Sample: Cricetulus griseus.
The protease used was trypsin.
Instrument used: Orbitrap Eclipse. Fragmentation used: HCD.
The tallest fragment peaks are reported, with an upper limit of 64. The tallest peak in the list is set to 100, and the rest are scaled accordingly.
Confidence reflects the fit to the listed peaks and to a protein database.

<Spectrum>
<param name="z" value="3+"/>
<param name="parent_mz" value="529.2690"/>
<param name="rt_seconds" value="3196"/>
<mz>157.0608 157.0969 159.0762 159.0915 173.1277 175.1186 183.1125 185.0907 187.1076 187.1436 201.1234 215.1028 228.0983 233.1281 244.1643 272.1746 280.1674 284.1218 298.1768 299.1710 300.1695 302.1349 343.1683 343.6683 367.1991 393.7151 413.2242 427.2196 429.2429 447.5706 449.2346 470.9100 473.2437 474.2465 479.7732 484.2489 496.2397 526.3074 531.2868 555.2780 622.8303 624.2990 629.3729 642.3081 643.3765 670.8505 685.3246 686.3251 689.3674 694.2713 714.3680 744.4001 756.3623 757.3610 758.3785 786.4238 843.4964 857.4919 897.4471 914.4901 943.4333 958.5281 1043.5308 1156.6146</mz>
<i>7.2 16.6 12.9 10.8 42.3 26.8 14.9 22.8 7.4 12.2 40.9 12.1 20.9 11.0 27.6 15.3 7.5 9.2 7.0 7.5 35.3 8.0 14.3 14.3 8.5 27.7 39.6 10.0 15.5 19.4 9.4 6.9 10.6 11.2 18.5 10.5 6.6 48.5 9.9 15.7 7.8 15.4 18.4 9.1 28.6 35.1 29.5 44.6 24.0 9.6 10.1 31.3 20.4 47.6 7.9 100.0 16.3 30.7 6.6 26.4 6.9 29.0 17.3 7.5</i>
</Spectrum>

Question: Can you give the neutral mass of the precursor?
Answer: Result 1584.785 Da; calc: (m/z − 1.00728) × 3.

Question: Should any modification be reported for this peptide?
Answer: No reportable modification.

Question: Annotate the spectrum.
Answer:
159.0762	b2
175.1186	y1
228.0983	b3-H2O
280.1674	internal PSL-H2O
298.1768	internal PSL
393.7151	y6++
413.2242	y3
427.2196	internal PSLE
447.5706	y11+++
449.2346	y7-NH3++
526.3074	y4
555.2780	internal PSLEQ
670.8505	y11++
689.3674	y5
714.3680	y12++
786.4238	y6
914.4901	y7
1043.5308	y8
1156.6146	y9

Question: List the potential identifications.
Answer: ASSPSLEQPYLTHR
Estimated confidence: almost certain, 99%
Probably mixed in: VTLDWAKPK [z=2] - b2 201.1234, y2 244.1643, y5 629.3729, y6 744.4001, y7 857.4919, y8 958.5281